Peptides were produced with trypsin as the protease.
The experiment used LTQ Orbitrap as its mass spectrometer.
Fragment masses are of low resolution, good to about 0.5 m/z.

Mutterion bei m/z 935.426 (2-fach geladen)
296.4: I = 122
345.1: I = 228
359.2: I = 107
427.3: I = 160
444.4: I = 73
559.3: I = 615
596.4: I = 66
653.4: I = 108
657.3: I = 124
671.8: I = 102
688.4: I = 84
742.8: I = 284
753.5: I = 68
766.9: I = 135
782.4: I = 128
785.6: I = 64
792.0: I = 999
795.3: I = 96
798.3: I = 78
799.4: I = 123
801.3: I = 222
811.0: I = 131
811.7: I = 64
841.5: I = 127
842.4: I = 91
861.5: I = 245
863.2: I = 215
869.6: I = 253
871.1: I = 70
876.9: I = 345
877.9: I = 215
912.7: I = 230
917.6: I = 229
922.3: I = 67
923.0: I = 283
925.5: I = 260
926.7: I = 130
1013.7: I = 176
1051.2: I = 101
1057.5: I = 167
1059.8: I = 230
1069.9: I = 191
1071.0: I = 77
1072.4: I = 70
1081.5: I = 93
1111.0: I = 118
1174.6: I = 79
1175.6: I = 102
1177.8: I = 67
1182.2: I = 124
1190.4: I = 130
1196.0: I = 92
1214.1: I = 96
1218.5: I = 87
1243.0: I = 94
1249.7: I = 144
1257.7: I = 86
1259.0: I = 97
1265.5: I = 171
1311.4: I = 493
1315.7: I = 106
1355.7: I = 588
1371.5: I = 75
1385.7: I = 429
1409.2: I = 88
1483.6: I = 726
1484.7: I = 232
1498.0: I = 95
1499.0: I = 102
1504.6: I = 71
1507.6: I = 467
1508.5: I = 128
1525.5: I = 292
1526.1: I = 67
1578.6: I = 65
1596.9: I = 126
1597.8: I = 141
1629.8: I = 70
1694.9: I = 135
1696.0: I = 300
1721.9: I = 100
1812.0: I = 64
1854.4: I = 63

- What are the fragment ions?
  345.1 -> y3, 359.2 -> a4, 559.3 -> y5, 688.4 -> y6, 792.0 -> y14^2+, 801.3 -> y7, 841.5 -> y15^2+, 922.3 -> b9-H2O, 1174.6 -> y10, 1257.7 -> y11-H3PO4, 1311.4 -> b12, 1355.7 -> y11, 1385.7 -> y13-H3PO4, 1483.6 -> y13, 1507.6 -> b14-H2O, 1508.5 -> b14-H2O 13C, 1525.5 -> b14, 1578.6 -> b15-H2O, 1596.9 -> b15, 1597.8 -> b16-H3PO4, 1696.0 -> b16

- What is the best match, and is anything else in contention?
  TSVVGAT(+79.97)DEELEDVAVR (prob. 0.99)